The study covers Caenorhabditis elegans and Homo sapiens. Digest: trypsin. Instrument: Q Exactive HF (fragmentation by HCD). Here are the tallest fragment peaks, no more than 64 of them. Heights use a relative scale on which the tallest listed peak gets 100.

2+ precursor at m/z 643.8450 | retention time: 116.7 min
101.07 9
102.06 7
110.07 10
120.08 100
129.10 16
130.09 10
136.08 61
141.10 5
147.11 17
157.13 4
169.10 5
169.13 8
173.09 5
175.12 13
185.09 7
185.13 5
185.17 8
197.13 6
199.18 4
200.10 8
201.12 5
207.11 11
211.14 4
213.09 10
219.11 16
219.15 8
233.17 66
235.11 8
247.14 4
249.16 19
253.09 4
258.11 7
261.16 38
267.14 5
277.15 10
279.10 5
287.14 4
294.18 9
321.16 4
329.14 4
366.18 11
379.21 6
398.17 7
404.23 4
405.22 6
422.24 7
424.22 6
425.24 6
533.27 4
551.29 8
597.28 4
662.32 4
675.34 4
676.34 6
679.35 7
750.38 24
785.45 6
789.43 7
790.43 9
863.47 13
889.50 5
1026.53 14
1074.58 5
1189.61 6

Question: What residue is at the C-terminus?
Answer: K = lysine.

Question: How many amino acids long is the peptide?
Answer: 10 amino acid residues.

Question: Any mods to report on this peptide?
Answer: No modifications to list.

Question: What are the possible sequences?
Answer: FLYLAQEQFK 99%

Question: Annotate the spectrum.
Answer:
* 101.07 = imm(Q)
* 102.06 = imm(E)
* 120.08 = imm(F)
* 129.10 = y(1)-18
* 130.09 = y(1)-17
* 136.08 = imm(Y)
* 147.11 = y(1)
* 157.13 = internal LA-28
* 185.13 = internal LA
* 200.10 = internal AQ
* 233.17 = a(2)
* 258.11 = internal QE
* 261.16 = b(2)
* 277.15 = y(2)-17
* 294.18 = y(2)
* 329.14 = internal AQE
* 404.23 = y(3)-18
* 405.22 = y(3)-17
* 422.24 = y(3)
* 424.22 = b(3)
* 533.27 = y(4)-18
* 551.29 = y(4)
* 662.32 = y(5)-17
* 679.35 = y(5)
* 750.38 = y(6)
* 863.47 = y(7)
* 1026.53 = y(8)

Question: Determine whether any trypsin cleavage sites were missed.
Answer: Missed cleavages: none.